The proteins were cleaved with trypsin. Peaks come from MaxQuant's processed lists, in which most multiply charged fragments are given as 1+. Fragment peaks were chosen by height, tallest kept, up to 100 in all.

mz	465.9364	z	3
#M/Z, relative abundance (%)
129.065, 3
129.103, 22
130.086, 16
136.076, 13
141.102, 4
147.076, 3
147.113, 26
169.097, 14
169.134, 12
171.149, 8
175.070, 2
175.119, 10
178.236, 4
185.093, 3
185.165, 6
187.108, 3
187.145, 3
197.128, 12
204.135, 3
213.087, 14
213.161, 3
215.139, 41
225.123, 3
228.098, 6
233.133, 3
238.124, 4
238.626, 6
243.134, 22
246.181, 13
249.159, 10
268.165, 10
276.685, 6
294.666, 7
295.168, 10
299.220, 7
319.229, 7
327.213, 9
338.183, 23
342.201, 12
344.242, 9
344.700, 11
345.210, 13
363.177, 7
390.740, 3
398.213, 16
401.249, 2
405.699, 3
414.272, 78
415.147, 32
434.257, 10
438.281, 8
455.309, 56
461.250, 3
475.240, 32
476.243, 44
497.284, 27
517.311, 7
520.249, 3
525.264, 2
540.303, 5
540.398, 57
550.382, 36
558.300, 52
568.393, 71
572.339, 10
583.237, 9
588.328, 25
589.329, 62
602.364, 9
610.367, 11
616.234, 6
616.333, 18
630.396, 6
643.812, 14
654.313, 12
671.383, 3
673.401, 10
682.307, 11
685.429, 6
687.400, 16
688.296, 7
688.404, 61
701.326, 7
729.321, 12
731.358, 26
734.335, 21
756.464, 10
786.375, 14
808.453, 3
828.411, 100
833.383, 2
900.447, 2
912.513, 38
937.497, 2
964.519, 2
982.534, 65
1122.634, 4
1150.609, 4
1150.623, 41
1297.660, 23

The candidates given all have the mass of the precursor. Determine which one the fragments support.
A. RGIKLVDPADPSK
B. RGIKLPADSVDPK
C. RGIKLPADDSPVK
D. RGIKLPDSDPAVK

D fits best. Compare the matched b and y ions: 5 for A, 6 for B, 8 for C and 13 for D.

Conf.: 99%
Fragment annotation:
ion	m/z
y1-H2O	129.103
y1-NH3	130.086
y1	147.113
y2	246.181
internal PAV	268.165
a3	299.220
b3	327.213
b7²⁺	390.740
y8-H2O²⁺	405.699
y4	414.272
internal PDSD	415.147
b8²⁺	434.257
b4-NH3	438.281
b4	455.309
a5	540.398
b5-H2O	550.382
b5	568.393
internal PDSDPA	583.237
y6	616.333
y7	731.358
y8	828.411
b9-H2O	964.519
b9	982.534
a11	1122.634
b11	1150.623